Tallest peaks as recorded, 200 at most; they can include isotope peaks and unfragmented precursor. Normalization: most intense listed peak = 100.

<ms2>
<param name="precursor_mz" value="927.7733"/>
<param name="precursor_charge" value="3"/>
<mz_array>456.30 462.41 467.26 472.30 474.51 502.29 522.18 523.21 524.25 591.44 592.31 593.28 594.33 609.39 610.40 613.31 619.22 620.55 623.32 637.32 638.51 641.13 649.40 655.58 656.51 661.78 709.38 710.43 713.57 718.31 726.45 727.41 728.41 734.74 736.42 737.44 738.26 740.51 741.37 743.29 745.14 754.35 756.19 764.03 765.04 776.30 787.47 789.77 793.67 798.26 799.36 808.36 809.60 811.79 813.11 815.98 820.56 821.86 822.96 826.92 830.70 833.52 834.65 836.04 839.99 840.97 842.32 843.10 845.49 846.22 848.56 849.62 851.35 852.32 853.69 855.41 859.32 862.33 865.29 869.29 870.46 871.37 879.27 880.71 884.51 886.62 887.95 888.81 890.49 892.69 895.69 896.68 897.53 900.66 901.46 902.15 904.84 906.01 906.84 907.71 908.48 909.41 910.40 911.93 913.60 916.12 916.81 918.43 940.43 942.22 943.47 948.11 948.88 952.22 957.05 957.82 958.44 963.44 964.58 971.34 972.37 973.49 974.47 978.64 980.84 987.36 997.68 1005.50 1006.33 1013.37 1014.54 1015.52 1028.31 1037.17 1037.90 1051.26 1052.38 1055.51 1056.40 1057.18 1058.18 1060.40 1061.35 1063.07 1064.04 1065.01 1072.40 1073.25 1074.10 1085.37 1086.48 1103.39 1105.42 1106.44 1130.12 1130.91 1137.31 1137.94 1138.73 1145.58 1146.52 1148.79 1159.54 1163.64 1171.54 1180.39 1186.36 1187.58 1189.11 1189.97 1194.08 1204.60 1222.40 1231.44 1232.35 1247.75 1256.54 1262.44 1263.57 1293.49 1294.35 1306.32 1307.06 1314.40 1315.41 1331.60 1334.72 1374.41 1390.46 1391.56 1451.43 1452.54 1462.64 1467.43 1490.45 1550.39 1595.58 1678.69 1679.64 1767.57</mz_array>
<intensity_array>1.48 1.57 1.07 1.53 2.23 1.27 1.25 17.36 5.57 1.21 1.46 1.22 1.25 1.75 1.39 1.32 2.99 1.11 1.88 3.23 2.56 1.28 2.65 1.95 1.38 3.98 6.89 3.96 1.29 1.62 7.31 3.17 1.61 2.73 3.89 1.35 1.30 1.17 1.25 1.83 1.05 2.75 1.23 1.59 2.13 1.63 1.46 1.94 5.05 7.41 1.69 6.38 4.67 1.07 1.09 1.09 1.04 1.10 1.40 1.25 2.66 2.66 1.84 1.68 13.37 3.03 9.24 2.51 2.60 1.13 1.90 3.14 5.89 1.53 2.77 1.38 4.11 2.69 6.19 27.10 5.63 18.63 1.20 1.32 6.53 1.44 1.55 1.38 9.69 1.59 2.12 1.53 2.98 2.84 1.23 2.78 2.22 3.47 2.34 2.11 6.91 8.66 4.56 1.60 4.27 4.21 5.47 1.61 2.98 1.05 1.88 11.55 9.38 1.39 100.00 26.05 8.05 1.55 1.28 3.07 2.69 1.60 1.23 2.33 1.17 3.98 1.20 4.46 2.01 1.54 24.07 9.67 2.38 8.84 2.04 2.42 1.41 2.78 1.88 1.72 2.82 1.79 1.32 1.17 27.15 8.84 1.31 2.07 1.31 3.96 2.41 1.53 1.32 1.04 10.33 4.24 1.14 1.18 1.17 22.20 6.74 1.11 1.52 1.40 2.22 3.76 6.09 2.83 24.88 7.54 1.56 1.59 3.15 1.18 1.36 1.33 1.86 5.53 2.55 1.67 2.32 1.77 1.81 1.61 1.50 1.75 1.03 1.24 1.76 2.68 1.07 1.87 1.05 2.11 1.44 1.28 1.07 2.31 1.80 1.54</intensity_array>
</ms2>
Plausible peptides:
- IGSFSYVDPHGAVHQTNYVADGAGYR - 99%
Modified residues: none; Theoretical neutral mass: 2780.2943 Da; Intensity explained: 44%; From protein: Cuticle protein (BEMITA_LOCUS7660, A0A9P0F4L8); Position in protein: 113-138; Protein's organism: Bemisia tabaci; Order not fixed by the main ion series: Y6-V7, H10-Q15, T16-N17, A20-D21, G22-R26
Ion assignments: 523.21 (y5); 524.25 (y5+i); 637.32 (b6-H2O); 709.38 (y7); 710.43 (y7+i); 736.42 (b7-H2O); 737.44 (b7-H2O+i); 754.35 (b7); 808.36 (y8); 839.99 (y16(2+) or b16-H2O(2+)); 842.32 (y23(3+)); 851.35 (b8-H2O); 852.32 (b8-H2O+i); 869.29 (b8); 870.46 (b8+i); 871.37 (y24(3+)); 890.49 (y25(3+)); 906.01 (b17(2+)); 908.48 (y17(2+)); 948.11 (y18-H2O(2+)); 957.05 (y18(2+)); 971.34 (y9); 1014.54 (y19(2+)); 1037.17 (b19(2+)); 1130.12 (b21(2+)); 1145.58 (y21(2+)); 1186.36 (y11); 1189.11 (y22(2+))

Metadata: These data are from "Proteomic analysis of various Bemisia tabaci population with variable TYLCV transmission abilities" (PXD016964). The sample analysed here came from Bemisia tabaci. Adults ground in liquid nitrogen, TCA-acetone precipitation, urea solubilisation, DTT reduction, MMTS blocking, trypsin digestion, SPE desalting; nanoLC C18 on LTQ Orbitrap Velos, top-10 DDA, triplicate injections with blanks. The sample: material: whole adult insects; medium: cotton seedlings. The enzyme used for digestion was trypsin. Data were collected on LTQ Orbitrap Velos. Fragment m/z values are accurate only to about 0.5.